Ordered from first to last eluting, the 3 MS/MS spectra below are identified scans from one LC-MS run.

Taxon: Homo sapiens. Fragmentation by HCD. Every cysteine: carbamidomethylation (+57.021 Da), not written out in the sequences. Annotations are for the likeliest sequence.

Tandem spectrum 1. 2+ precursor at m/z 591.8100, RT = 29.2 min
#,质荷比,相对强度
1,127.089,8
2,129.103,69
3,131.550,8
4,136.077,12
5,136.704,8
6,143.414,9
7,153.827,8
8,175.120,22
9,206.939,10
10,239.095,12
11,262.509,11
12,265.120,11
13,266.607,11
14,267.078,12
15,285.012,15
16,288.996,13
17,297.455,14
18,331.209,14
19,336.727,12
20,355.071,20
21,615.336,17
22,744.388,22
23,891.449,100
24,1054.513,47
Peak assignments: {"immonium Y": 136.08, "y1": 175.12, "y3": 331.21, "y5": 615.34, "y7": 891.45, "y8": 1054.51}
Shortlist:
1. KYFEFHGVR	99%
Mods: none | Molecular formula: C57H79N15O13 | Bond coverage: 5 of 8 | Protein: Sulfotransferase 4A1 (SULT4A1, Q9BR01) | Species: Homo sapiens

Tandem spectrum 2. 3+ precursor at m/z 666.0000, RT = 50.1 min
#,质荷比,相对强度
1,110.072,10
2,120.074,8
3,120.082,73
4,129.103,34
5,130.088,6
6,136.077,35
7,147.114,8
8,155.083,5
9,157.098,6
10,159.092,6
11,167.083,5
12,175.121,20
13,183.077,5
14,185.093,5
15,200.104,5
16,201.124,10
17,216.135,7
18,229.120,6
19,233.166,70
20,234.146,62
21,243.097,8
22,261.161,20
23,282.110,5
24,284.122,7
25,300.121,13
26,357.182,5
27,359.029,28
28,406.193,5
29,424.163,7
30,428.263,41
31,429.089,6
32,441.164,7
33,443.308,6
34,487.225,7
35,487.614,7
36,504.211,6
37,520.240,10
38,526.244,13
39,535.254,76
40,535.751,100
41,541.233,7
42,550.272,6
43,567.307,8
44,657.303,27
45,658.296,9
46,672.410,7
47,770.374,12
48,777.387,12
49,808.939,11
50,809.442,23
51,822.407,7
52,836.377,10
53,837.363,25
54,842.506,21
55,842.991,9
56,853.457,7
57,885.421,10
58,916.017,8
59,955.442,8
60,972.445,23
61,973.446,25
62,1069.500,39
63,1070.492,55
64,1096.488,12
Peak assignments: {"immonium H": 110.07, "immonium F": 120.08, "y1-H2O": 129.10, "y1-NH3": 130.09, "immonium Y": 136.08, "y1": 147.11, "y2-H2O": 216.14, "y2": 234.15, "int(PSD-H2O)": 282.11, "int(PSD)": 300.12, "y4": 406.19, "int(HNGD)": 424.16, "y5": 520.24, "y10-H2O^2": 526.24, "y10^2": 535.25, "y10^2+i": 535.75, "y6": 657.30, "y7": 770.37, "y8": 885.42, "y9": 972.45, "y9+i": 973.45, "y10": 1069.50}
Shortlist:
1. HLPYRFLPSDLHNGDSK	90%
Mods: none | Molecular formula: C90H134N26O26 | Bond coverage: 9 of 16 | Protein: Sulfotransferase 4A1 (SULT4A1, Q9BR01) | Species: Homo sapiens

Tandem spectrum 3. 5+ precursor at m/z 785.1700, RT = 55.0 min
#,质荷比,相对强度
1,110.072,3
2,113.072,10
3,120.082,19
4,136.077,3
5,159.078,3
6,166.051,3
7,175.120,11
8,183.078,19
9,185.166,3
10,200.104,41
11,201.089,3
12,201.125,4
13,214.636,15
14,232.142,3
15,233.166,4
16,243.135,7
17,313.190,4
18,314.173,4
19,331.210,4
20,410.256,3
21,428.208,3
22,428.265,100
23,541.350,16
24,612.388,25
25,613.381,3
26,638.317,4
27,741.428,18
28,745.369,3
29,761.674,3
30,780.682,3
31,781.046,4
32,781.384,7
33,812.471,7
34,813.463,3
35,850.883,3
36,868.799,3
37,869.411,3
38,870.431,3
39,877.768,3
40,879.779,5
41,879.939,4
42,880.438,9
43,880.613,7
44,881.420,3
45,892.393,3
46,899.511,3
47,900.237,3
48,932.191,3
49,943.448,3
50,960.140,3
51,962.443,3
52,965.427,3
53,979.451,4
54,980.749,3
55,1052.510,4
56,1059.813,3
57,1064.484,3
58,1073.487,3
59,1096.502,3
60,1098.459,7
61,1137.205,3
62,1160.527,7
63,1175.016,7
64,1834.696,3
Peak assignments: {"immonium H": 110.07, "y1": 175.12, "int(EA-H2O)": 183.08, "int(AQ)": 200.10, "int(EA)": 201.09, "y4^2": 214.64, "y2": 232.14, "int(LE)": 243.14, "b3": 313.19, "int(LEA)": 314.17, "y3": 331.21, "y4-H2O": 410.26, "y4": 428.27, "y5": 541.35, "y6": 612.39, "y7": 741.43, "y8": 812.47}
Shortlist:
1. [Carbamyl]-LGVSCDKAQLEALTEHCHQLVDQCCNAEALPVGR	90%
Mods: carbamylation on the N-terminus | Molecular formula: C160H261N51O56S4 | Bond coverage: 9 of 33 | Protein: Sulfotransferase 4A1 (SULT4A1, Q9BR01) | Species: Homo sapiens